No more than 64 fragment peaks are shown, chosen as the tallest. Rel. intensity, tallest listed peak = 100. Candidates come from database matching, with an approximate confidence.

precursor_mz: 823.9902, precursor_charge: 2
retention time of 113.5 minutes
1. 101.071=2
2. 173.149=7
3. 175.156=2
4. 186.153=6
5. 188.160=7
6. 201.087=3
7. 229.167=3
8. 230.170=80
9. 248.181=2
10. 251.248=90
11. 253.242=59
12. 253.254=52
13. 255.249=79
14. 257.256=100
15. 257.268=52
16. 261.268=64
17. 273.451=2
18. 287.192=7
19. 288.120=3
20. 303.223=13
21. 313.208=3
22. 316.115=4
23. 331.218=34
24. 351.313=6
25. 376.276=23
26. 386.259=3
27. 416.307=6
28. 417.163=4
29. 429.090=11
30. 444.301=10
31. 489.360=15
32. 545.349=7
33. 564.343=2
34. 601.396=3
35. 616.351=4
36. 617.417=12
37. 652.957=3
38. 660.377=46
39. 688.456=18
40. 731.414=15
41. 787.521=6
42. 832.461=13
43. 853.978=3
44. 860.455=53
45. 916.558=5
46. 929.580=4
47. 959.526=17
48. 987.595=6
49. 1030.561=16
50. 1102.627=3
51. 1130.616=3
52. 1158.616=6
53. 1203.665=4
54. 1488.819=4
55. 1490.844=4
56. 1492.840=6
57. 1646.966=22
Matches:
  (+229.16)-TLTDAEVAQLK(+229.16) (confidence 0.99)
Elemental formula: C67[13C]8H129N15[15N]2O23
Theoretical neutral mass: 1645.9656 Da
Cleavages seen: 10 of 10
Protein: L-lactate dehydrogenase (A0A3Q2GQM8)
Measured neutral mass: 1645.966 Da
Order taken from the database: none
Interpreted peaks: 101.071 imm. Q; 230.170 whole tag; 288.120 int(TDA); 303.223 a1; 316.115 int(DAE); 331.218 b1; 376.276 y1; 416.307 a2; 417.163 int(TDAE); 444.301 b2; 489.360 y2; 545.349 b3; 617.417 y3; 660.377 b4; 688.456 y4; 731.414 b5; 787.521 y5; 832.461 a6; 860.455 b6; 916.558 y6; 959.526 b7; 987.595 y7; 1030.561 b8; 1102.627 y8; 1130.616 a9; 1158.616 b9; 1203.665 y9; 1646.966 p

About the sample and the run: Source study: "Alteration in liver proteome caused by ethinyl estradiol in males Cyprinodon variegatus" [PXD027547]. The sample comes from Cyprinodon variegatus. Sample conditions: run type: fraction series; material: liver; sex: male; TMT mix: 5 ethinyl estradiol 100 ng/L pools and 5 solvent control (DMSO) pools; time: 7 days exposure. Proteins were subjected to digestion with trypsin. Instrument for these spectra: LTQ Orbitrap Elite.